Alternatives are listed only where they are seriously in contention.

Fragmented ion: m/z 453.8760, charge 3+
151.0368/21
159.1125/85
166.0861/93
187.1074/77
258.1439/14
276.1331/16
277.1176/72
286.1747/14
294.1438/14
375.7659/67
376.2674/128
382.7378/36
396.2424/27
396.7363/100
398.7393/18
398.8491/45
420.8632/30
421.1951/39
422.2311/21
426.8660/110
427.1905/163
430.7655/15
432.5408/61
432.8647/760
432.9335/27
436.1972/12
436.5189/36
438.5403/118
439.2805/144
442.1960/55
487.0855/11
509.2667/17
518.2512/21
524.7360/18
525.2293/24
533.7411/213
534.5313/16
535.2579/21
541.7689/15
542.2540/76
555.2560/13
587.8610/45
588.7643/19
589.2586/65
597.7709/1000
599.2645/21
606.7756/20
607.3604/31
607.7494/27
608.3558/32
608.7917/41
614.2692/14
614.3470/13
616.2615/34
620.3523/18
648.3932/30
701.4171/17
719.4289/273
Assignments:
166.0861,y1
294.1438,y2
616.2615,y10^2
533.7411,b9^2
597.7709,b10^2
276.1331,y2-H2O
277.1176,y2-NH3
607.7494,y10-NH3^2
524.7360,b9-H2O^2
525.2293,b9-NH3^2
588.7643,b10-H2O^2
589.2586,b10-NH3^2
432.5408,p-CH4SO^3
ID: KFFTSHNGM[Oxidation]QF
Conf.: highly likely, 90%
Precursor error: -1.2 ppm; Matched intensity: 36%; Cleavages seen: 3 of 10; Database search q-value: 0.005; Species: Homo sapiens; Neutral mass: 1358.606 Da; Order not shown by the fragments: F2-M9

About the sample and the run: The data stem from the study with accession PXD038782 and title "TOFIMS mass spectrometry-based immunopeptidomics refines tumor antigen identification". The sample comes from Homo sapiens. Sample conditions: extract: HLA ligand immunoaffinity purification; method: Orbitrap Fusion Lumos DDA. A protease was not used on the sample before the peptides were measured. Dissociation method: CID.